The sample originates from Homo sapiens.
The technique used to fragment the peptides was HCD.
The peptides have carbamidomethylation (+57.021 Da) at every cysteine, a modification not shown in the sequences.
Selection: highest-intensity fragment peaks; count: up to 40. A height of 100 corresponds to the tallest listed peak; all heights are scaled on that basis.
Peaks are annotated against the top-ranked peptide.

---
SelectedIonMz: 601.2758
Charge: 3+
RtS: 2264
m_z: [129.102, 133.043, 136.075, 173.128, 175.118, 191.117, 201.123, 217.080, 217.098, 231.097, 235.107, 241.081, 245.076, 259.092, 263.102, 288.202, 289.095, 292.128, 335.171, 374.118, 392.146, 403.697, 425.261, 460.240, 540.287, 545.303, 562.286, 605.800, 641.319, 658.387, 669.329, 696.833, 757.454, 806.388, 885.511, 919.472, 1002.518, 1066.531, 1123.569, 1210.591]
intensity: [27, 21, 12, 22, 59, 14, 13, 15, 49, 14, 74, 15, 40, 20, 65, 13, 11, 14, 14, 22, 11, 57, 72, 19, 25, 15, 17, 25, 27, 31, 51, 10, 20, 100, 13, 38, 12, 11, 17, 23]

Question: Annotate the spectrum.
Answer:
mz,ion
175.118,y1
288.202,y2
425.261,y3
540.287,y4
669.329,y5
335.171,y5++
806.388,y6
403.697,y6++
919.472,y7
460.240,y7++
1066.531,y8
1123.569,y9
562.286,y9++
1210.591,y10
605.800,y10++
641.319,y11++
263.102,b2
392.146,b3
696.833,y12-H2O++
235.107,a2
217.080,DE-CO internal
231.097,EE-CO internal
241.081,EE-H2O internal
245.076,DE internal
259.092,EE internal
292.128,SGF internal
374.118,DEE internal

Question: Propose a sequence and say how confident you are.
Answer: FDEEASGFIHEDHLR - 0.99

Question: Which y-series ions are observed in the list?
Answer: y1, y2, y3, y4, y5, y6, y7, y8, y9, y10 and y11.

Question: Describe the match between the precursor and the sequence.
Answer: Error in ppm: -0.6 (calculated m/z 601.2762).

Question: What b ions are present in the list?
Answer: b2 and b3.